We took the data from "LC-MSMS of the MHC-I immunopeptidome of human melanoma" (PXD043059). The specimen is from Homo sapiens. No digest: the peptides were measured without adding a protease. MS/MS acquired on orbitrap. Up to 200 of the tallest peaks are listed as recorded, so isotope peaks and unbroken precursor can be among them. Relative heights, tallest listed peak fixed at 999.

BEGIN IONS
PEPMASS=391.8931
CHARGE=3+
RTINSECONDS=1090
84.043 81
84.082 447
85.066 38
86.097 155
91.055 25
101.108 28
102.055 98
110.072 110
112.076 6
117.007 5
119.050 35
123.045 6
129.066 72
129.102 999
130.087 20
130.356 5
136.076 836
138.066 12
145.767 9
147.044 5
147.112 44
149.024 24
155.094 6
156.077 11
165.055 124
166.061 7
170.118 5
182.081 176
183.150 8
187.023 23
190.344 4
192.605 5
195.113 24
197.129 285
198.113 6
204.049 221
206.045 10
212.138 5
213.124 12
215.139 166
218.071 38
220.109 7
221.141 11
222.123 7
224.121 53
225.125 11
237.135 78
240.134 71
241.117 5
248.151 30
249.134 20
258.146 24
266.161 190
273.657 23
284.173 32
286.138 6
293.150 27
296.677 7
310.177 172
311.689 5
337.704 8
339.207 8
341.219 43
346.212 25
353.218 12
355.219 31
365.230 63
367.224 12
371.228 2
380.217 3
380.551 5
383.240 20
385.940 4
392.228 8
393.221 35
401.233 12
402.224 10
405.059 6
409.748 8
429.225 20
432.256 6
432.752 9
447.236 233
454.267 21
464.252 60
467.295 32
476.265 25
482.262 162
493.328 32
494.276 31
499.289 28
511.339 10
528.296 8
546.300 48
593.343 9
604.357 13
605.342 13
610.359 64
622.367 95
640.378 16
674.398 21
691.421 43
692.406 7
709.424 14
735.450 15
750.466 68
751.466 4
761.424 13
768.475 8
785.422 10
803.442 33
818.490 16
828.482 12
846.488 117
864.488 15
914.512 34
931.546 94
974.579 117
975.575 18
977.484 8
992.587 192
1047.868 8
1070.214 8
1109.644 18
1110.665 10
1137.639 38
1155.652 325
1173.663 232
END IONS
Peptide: EIKEKVHKY
Confidence: very strong
PTMs: none
Monoisotopic mass: 1172.6554 Da
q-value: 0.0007
Protein: Ras association domain-containing protein 3 (RASSF3, Q86WH2)
Protein's organism: Homo sapiens
Neutral mass: 1172.657 Da
Order not fixed by the main ion series: E1-I2
Matched peaks:
84.08	immonium K-NH3
86.10	immonium L/I
101.11	immonium K
102.06	a1
110.07	immonium H
136.08	immonium Y
182.08	y1
215.14	a2
224.12	y3 2+
237.14	VH internal
240.13	KE-H2O internal
258.15	KE internal
266.16	HK internal
273.66	y4 2+
293.15	y2-NH3
310.18	y2
337.70	y5 2+
353.22	b3-H2O
355.22	b6-H2O 2+
365.23	KVH internal
371.23	b3
402.22	y6 2+
429.23	y3-H2O
432.75	b7 2+
447.24	y3
482.26	b4-H2O
493.33	KVHK internal
494.28	EKVH internal
528.30	y4-H2O
546.30	y4
610.36	b5-H2O
674.40	y5
709.42	b6-H2O
785.42	y6-H2O
803.44	y6
846.49	b7-H2O
864.49	b7
914.51	y7-NH3
931.55	y7
974.58	b8-H2O
975.58	b8-H2O M+1
992.59	b8
1173.66	precursor